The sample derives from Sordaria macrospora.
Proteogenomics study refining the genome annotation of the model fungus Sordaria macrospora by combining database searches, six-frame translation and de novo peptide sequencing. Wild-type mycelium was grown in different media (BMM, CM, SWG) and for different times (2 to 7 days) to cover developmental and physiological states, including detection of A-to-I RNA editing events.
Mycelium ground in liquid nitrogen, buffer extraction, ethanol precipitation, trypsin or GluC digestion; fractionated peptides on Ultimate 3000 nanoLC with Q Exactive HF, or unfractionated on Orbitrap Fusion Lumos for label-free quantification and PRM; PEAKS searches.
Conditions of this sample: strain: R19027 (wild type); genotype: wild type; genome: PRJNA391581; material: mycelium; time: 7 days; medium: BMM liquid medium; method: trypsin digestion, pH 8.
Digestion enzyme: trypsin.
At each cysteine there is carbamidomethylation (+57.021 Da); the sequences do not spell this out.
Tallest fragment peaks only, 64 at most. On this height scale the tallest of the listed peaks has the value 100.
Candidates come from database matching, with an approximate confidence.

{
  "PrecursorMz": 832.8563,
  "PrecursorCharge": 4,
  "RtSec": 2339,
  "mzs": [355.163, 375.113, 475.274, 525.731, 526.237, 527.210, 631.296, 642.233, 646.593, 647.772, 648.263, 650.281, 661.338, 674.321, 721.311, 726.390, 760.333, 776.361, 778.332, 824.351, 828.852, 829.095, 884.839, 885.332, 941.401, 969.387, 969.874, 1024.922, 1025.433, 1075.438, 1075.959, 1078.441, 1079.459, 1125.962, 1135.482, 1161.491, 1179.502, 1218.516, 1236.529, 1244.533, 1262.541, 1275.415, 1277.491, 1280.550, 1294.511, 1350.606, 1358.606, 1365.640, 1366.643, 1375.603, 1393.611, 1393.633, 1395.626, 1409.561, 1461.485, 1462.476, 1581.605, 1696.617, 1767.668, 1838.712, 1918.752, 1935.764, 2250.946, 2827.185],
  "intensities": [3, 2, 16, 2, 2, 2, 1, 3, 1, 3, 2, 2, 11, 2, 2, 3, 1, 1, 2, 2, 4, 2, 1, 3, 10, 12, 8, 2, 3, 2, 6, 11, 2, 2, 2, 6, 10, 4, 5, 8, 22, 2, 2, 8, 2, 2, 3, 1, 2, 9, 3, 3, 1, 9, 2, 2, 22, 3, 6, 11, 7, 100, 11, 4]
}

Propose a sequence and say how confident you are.
DSGDKFAGYHTTLPAADGDDEEMEDADSGRR (very strong)

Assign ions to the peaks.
[(355.16, "PAAD internal"), (375.11, "b_4"), (475.27, "y_4"), (527.21, "PAADGD internal"), (647.77, "y_11++"), (650.28, "b_6"), (661.34, "y_6"), (721.31, "b_7"), (760.33, "b_8-H2O"), (776.36, "y_7"), (778.33, "b_8"), (941.40, "b_9"), (1024.92, "y_19++"), (1075.44, "y_20++"), (1078.44, "b_10"), (1125.96, "y_21++"), (1161.49, "b_11-H2O"), (1179.50, "b_11"), (1262.54, "b_12-H2O"), (1277.49, "y_11-NH3"), (1280.55, "b_12"), (1294.51, "y_11"), (1365.64, "a_13"), (1366.64, "a_13 isotope"), (1375.60, "b_13-H2O"), (1393.63, "b_13"), (1409.56, "y_12"), (1581.61, "y_14"), (1696.62, "y_15"), (1767.67, "y_16"), (1838.71, "y_17"), (1918.75, "y_18-NH3"), (1935.76, "y_18"), (2250.95, "y_21")]

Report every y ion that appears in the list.
y4, y6, y7, y11, y12, y14, y15, y16, y17, y18, y19, y20 and y21.

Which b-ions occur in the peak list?
b4, b6, b7, b8, b9, b10, b11, b12 and b13.

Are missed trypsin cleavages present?
The count is 2, after K5 and R30.

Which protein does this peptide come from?
TOG domain-containing protein (SMACR_00424, A0A8S8ZUL2), residues 56 to 86.